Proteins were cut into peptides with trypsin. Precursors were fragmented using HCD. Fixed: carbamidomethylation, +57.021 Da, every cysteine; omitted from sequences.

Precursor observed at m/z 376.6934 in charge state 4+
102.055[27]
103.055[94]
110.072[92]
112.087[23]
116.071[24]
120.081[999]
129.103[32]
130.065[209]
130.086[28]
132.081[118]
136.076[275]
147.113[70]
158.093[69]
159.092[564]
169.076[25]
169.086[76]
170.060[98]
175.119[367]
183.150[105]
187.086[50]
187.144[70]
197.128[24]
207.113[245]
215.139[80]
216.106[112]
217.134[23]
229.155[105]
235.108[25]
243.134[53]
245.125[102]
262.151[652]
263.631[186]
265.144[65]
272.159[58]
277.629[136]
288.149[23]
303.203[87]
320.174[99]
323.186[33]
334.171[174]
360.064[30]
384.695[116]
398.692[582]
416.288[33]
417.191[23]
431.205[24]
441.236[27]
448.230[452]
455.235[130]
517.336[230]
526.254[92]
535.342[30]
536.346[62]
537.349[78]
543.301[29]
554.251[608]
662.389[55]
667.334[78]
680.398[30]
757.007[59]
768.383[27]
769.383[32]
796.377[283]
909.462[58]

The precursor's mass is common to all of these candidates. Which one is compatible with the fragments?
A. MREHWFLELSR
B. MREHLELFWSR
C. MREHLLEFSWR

Chosen: B (MREHLELFWSR).

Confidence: 99%
Ion assignments:
- 102.06: immonium E
- 110.07: immonium H
- 112.09: immonium R-NH3
- 120.08: immonium F
- 158.09: y1-NH3
- 159.09: immonium W
- 175.12: y1
- 215.14: internal-LE-CO
- 216.11: y3-NH3^2+
- 243.13: internal-LE
- 245.13: y2-NH3
- 262.15: y2
- 277.63: b4^2+
- 288.15: b2
- 334.17: b5^2+
- 398.69: b6^2+
- 417.19: b3
- 431.21: y3-NH3
- 448.23: y3
- 455.24: b7^2+
- 526.25: a4
- 554.25: b4
- 667.33: b5
- 768.38: a6
- 796.38: b6
- 909.46: b7